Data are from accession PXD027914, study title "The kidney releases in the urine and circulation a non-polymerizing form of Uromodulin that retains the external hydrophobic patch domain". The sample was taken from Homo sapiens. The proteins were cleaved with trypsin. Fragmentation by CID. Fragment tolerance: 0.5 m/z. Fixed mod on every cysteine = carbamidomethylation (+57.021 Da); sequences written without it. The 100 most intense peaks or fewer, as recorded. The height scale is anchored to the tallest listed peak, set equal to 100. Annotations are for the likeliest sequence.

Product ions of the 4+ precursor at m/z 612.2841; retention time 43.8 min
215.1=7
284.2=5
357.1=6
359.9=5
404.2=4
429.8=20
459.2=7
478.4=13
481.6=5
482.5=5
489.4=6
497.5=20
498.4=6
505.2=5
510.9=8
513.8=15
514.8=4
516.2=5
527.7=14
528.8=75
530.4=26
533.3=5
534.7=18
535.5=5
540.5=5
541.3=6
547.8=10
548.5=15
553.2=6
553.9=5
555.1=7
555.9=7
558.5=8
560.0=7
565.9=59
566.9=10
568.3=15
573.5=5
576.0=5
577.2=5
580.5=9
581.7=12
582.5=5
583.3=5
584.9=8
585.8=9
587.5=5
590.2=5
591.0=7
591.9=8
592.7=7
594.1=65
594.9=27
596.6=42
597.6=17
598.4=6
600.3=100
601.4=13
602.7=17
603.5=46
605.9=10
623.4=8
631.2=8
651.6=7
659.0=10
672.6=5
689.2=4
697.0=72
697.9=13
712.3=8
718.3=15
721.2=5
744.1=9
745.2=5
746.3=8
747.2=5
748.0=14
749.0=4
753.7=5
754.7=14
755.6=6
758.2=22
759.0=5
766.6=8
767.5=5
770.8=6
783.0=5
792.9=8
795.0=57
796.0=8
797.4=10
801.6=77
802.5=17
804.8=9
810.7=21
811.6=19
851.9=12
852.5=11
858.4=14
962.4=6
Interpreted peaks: y4 = 404.2 | y5 +E = 533.3 | y9 = 962.4 | y11 2+ +PA = 565.9 | y12 2+ +D = 623.4 | y13 2+ +F = 697.0 | y14 2+ +V = 746.3 | y15 2+ +P = 795.0 | y15 3+ = 530.4 | y16 2+ +N = 851.9 | b5 = 631.2 | b6 +I = 744.1 | b7 +N = 858.4 | b7 2+ = 429.8 | b8 2+ +P = 478.4 | b9 2+ +V = 527.7 | b11 2+ +FD = 659.0 | y7 or y20 3+ = 718.3 | b6 isotope = 745.2
Best hit: M[Oxidation]M[Oxidation]QAHINPVFDPAEDGKEASAR
Match confidence: confident, 99%
Mods: oxidation on M1 and oxidation on M2; Molecular formula: C102H160N30O36S2; Share of listed intensity explained: 26%; Protein: Solute carrier family 12 member 3 (SLC12A3, P55017); Species: Homo sapiens; Observed mass: 2445.107 Da; Stretches of unproven order: M1-H5, P12-A13, E14-K17, A19-R22